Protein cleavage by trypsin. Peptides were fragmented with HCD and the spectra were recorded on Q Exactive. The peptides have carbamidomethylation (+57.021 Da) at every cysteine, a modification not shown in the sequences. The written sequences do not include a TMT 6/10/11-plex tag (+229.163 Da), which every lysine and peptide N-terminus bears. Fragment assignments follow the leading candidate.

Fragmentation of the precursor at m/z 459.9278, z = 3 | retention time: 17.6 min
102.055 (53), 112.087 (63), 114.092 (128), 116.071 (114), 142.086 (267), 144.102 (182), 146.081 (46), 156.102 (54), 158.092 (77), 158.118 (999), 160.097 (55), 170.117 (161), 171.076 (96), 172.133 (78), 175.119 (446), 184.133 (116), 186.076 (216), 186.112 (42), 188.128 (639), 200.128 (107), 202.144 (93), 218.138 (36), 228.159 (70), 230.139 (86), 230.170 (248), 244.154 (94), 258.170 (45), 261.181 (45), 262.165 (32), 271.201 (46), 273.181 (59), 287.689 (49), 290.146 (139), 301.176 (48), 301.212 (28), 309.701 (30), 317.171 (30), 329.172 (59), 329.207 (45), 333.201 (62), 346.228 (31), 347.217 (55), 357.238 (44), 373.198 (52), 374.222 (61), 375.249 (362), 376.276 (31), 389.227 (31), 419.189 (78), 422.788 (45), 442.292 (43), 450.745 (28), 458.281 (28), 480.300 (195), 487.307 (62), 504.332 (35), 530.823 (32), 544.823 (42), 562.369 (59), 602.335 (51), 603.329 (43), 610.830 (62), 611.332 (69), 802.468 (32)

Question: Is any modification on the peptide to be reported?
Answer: Nope.

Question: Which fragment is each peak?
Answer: 175.119: y1; 290.146: y2; 419.189: y3; 374.222: b2; 487.307: b3; 422.788: b4++; 480.300: b5++; 544.823: b6++; 602.335: b7++; 158.092: y1-NH3; 346.228: a2; 102.055: imm(E); 112.087: imm(R-NH3); 230.170: cleaved tag

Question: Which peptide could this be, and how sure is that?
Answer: GSLKDEDR, secure, 99%

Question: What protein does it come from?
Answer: NADH dehydrogenase [ubiquinone] flavoprotein 1, mitochondrial (Ndufv1, Q91YT0), residues 33 to 40.

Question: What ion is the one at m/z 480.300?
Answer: It is b5++ at m/z 480.300: the first 5 residues (GSLKD), charge 2+.